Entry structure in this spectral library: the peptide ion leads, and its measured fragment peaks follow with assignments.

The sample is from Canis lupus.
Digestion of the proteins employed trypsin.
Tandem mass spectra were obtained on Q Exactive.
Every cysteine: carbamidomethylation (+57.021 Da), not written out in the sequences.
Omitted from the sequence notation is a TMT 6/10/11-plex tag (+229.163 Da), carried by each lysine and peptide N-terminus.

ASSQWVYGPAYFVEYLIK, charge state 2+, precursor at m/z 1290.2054
101.0708|9 <Imm-Q>, 120.0809|18 <Imm-F>, 136.0756|22 <Imm-Y>,
138.0549|33, 159.0919|10 <Imm-W>, 168.0656|15,
169.0973|10 <int. PA>, 175.1188|9, 175.1566|12,
186.0759|8, 188.1606|5, 204.0871|19,
211.1442|8, 213.0867|5, 226.1190|5 <int. GPA>,
227.1029|13, 229.1178|5 <int. VE>, 230.1701|100 <whole tag>,
248.1806|11, 273.2129|12 <a1>, 283.1465|6,
284.1240|16, 301.2074|26 <b1>, 308.1971|13,
332.1605|5 <int. PAY>, 360.2469|6 <a2>, 376.2756|81 <y1>,
379.2726|7, 388.2394|16 <b2>, 407.2667|14,
433.2971|33, 447.2749|7 <a3>, 451.2350|7,
460.2238|21, 475.2700|19 <b3>, 478.3052|12,
479.2322|6, 489.3591|39 <y2>, 492.2973|9,
539.2517|5 <int. YFVE>, 546.3814|13, 557.2413|6,
574.2717|26, 575.3393|21, 578.2991|6 <int. PAYFV>,
602.4436|25 <y3>, 603.3285|77 <b4>, 623.3045|8,
638.8320|11, 654.2965|6, 671.3152|9,
693.4514|12, 694.4459|11, 699.3139|5,
700.3337|5, 720.3704|6, 728.3419|20,
761.4136|33 <a5>, 765.5052|22 <y4>, 771.3946|7 <b5-H2O>,
789.4067|89 <b5>, 832.4438|7, 847.4152|31,
850.4122|6, 860.4855|12 <a6>, 875.4116|56,
879.4298|8, 888.4773|93 <b6>, 894.5498|16 <y5>,
928.4399|5, 993.6169|13 <y6>, 1023.5473|6 <a7>,
1040.5039|6, 1051.5400|52 <b7>, 1108.5593|29 <b8>,
1140.6798|11 <y7>, 1178.6772|6, 1182.5846|7,
1276.6492|16 <b10>, 1281.2074|6 <p-H2O^2>, 1281.6727|16 <p-NH3^2>,
1283.6823|7, 1283.9573|6, 1293.7034|7,
1352.7469|5, 1353.7001|5, 1354.6987|6,
1423.7202|6, 1439.6962|8 <b11>, 1471.8602|20,
1472.8451|9, 1497.2607|9, 1528.8663|34 <y11>,
1586.7802|5 <b12>, 1587.7539|7, 1685.8226|6,
1691.9124|27 <y12>, 1790.9635|13, 1814.8621|11,
1985.0258|6
Probability: 0.99

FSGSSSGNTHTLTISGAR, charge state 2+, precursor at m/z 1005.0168
110.0711|23 <Imm-H>, 112.0870|6 <Imm-R-NH3>, 138.0547|9,
156.1233|4, 157.1324|4, 158.0925|5 <y1-NH3>,
168.0660|3, 173.1501|5, 175.1189|44 <y1>,
175.1326|3, 175.1569|8, 185.0928|3,
186.1537|3, 188.1599|11, 204.0869|3,
229.1673|3, 230.1703|100 <whole tag>, 239.1139|5 <int. TH>,
246.1562|3 <y2>, 248.1810|9, 290.1475|8,
303.1784|4 <y3>, 349.2441|18 <a1>, 373.1835|5 <y4-NH3>,
376.2775|4, 377.2386|27 <b1>, 390.2102|17 <y4>,
435.2334|3, 436.2778|7 <a2>, 464.2733|10 <b2>,
503.2951|7 <y5>, 521.2906|6 <b3>, 527.7536|4,
580.3293|6 <a4>, 582.2904|5, 596.2864|7 <b10^2>,
604.3438|9 <y6>, 608.3268|8 <b4>, 632.8130|3,
637.8018|5 <b11-H2O^2>, 646.8044|12 <b11^2>, 667.3651|4 <a5>,
694.3458|3 <b12-H2O^2>, 695.3594|7 <b5>, 703.3498|5 <b12^2>,
717.4281|8 <y7>, 718.4211|3, 736.3641|5 <y15-NH3^2>,
744.8691|11 <y15^2>, 745.3723|12 <b13-NH3^2>, 753.8721|3 <b13^2>,
754.3858|5, 782.3921|6 <b6>, 795.4247|3,
818.4760|9 <y8>, 839.4149|3 <b7>, 844.9235|3 <b15-H2O^2>,
917.4906|4, 917.9749|3 <b17^2>, 926.4727|3,
927.4651|3, 941.4744|17, 946.5147|4,
951.9454|3, 953.4581|8 <b8>, 955.5266|8 <y9>,
970.4860|3, 972.4895|4, 972.9807|6,
973.9673|5, 975.0049|8, 975.4797|4,
983.0028|11, 987.5147|4, 990.0039|4,
996.0138|26 <p-H2O^2>, 996.5126|41 <p-NH3^2>, 1016.4495|6,
1054.5084|14 <b9>, 1056.5730|4 <y10>, 1163.5737|4,
1191.5500|8 <b10>, 1192.5753|5, 1227.6417|4 <y12>,
1314.6689|8 <y13>, 1377.6753|3, 1401.7075|5 <y14>,
1488.7253|6 <y15>, 1506.6915|3, 1545.7516|7 <y16>,
1615.7391|3 <y17-NH3>, 1632.7853|18 <y17>, 1762.7775|3,
1779.8489|9, 1809.8535|3, 1833.8586|4,
1834.8740|9, 1850.9044|5, 1851.8929|20,
1853.9030|30
Probability: 0.99

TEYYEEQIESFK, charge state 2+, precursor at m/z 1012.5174
101.0712|3 <Imm-Q>, 110.0711|11, 112.0868|3,
120.0808|8 <Imm-F>, 133.0432|4, 136.0757|10 <Imm-Y>,
138.0551|23, 157.1330|3, 159.0922|6,
168.0657|6, 173.1497|7, 175.1194|8,
175.1428|9, 175.1570|9, 186.0761|4,
186.1528|6, 188.1593|8, 204.0868|8,
228.1709|6, 229.1705|3, 230.1704|100 <whole tag>,
232.1667|3, 248.1810|15, 256.1654|5,
258.1091|2 <int. EQ>, 274.0927|3, 276.1922|65,
287.1918|4, 293.1150|2 <int. EY>, 303.2231|7 <a1>,
317.2033|4, 325.1877|9, 329.2397|3,
331.2189|20 <b1>, 343.1964|5, 376.2756|41 <y1>,
377.2353|3, 424.2551|5, 432.2670|11 <a2>,
442.2513|3 <b2-H2O>, 448.2454|3, 460.2610|39 <b2>,
473.3280|4, 523.3440|15 <y2>, 595.3313|8 <a3>,
610.3773|26 <y3>, 623.3228|23 <b3>, 626.3578|4,
643.0109|2, 721.4056|3 <y4-H2O>, 734.4055|3,
739.4193|23 <y4>, 754.4575|2, 758.3909|7 <a4>,
786.3888|15 <b4>, 852.5042|10 <y5>, 885.5214|2,
887.4334|3 <a5>, 915.4287|21 <b5>, 962.5532|3 <y6-H2O>,
963.5248|6 <y6-NH3>, 980.5592|7 <y6>, 981.5437|2,
990.0339|3, 990.4990|3, 1003.5159|16 <p-H2O^2>,
1004.0040|15 <p-NH3^2>, 1016.4702|6, 1021.4209|4,
1044.4733|19 <b6>, 1061.5082|3, 1109.6027|10 <y7>,
1134.5094|6, 1144.5308|5 <a7>, 1172.5278|23 <b7>,
1195.6477|3, 1238.6455|9 <y8>, 1247.5791|5,
1285.6245|9 <b8>, 1286.6053|5, 1291.6957|3,
1334.6122|3, 1357.7162|3, 1401.7061|10 <y9>,
1414.6672|9 <b9>, 1415.6379|6, 1467.7865|4,
1473.7209|3, 1501.6852|5 <b10>, 1564.7456|7,
1648.7883|3, 1649.7234|5, 1693.8164|3 <y11>,
1749.7706|9, 1794.8226|4, 1849.8518|4,
1850.8835|3, 1865.9425|4, 1866.9324|13,
1867.9216|20
Probability: 0.99